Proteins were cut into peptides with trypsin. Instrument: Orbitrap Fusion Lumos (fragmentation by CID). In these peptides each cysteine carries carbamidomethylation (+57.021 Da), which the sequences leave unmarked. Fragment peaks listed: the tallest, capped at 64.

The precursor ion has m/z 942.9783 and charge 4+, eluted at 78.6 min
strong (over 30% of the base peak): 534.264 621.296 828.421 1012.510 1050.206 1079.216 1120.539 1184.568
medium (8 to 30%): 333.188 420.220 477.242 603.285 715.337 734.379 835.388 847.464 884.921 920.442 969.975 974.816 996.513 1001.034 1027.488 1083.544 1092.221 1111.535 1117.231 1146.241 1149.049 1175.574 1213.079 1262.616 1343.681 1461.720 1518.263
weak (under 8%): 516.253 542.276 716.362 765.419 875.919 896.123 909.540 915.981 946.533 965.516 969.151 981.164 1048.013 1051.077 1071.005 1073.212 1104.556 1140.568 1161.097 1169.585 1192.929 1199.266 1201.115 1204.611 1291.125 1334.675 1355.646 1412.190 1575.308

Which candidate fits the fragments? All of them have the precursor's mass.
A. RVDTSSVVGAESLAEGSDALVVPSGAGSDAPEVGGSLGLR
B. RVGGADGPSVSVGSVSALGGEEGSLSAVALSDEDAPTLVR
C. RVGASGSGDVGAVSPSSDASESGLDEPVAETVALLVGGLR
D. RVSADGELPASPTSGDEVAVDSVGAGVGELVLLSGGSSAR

D fits best.

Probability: 99%
Fragment annotation: 333.188 (y3); 420.220 (y4); 477.242 (y5); 516.253 (y6-18); 534.264 (y6); 542.276 (b11^2); 603.285 (y7-18); 621.296 (y7); 715.337 (b7); 734.379 (y8); 765.419 (y17^2); 828.421 (b8); 835.388 (b17^2); 847.464 (y9); 875.919 (b18-18^2); 884.921 (b18^2); 915.981 (y20^2); 920.442 (b19^2); 946.533 (y10); 965.516 (y21^2); 969.975 (b20^2); 996.513 (b10); 1001.034 (y22^2); 1027.488 (b21^2); 1071.005 (b22^2); 1083.544 (b11); 1111.535 (b23-18^2); 1120.539 (b23^2); 1149.049 (b24^2); 1184.568 (b25^2); 1201.115 (y26^2); 1213.079 (b26^2); 1262.616 (b27^2); 1291.125 (b28^2); 1334.675 (y29-18^2); 1343.681 (y29^2); 1355.646 (b29^2); 1412.190 (b30^2); 1461.720 (b31^2); 1518.263 (b32^2)